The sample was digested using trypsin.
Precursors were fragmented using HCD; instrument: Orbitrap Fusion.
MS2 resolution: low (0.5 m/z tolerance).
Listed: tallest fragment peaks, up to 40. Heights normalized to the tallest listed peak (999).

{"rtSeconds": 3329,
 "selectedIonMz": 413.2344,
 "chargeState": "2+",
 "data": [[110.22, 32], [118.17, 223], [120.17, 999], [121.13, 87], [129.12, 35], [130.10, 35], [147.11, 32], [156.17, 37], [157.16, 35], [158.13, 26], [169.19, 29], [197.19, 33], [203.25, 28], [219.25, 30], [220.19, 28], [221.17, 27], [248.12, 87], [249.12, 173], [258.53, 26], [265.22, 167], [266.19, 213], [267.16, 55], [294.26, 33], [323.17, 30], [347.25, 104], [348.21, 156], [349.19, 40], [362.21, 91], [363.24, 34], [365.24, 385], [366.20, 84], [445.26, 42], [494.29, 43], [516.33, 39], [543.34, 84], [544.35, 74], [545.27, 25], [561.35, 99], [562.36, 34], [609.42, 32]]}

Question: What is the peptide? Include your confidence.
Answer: QHVPVFV
Match confidence: secure

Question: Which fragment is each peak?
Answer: 118.17 (y1), 265.22 (y2), 266.19 (b2), 365.24 (b3), 561.35 (b5), 248.12 (b2-H2O), 249.12 (b2-NH3), 347.25 (b3-H2O), 348.21 (b3-NH3), 445.26 (b4-NH3), 543.34 (b5-H2O), 110.22 (Imm-H), 120.17 (Imm-F), 366.20 (b3 13C), 562.36 (b5 13C)

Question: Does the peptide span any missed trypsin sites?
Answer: No site was missed.

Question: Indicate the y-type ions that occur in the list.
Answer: y1 and y2.

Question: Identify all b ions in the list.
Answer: b2, b3 and b5.